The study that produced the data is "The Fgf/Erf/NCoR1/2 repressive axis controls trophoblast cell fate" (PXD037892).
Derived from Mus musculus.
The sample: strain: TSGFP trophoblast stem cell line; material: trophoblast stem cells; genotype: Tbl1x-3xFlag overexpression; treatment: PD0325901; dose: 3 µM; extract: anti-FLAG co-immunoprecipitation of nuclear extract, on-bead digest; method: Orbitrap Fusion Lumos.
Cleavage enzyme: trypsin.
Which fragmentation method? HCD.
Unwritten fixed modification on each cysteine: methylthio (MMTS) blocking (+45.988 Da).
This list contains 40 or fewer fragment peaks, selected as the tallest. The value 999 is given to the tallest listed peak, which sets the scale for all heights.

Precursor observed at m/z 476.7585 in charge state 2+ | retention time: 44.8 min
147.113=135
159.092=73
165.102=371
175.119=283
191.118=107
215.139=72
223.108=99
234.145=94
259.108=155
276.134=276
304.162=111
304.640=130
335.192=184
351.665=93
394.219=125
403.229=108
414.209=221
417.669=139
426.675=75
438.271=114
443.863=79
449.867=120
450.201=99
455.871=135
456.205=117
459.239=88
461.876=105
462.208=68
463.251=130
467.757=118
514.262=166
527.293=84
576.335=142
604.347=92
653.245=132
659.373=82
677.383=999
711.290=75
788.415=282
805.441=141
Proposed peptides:
* FQTLQTSK | high
Modifications: none | Chemical formula: C42H69N11O14 | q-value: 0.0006 | Protein match: Nucleolar protein 11 (Nol11, Q8BJW5) | Species: Mus musculus | Neutral mass: 951.502 Da
Identified fragments: 677.383 is y6; 788.415 is y7-NH3; 276.134 is b2; 335.192 is y3; 259.108 is b2-NH3; 576.335 is y5; 805.441 is y7; 147.113 is y1; 463.251 is y4; 394.219 is y7-H2O²⁺; 467.757 is p-H2O²⁺; 234.145 is y2; 659.373 is y6-H2O; 215.139 is int(TL)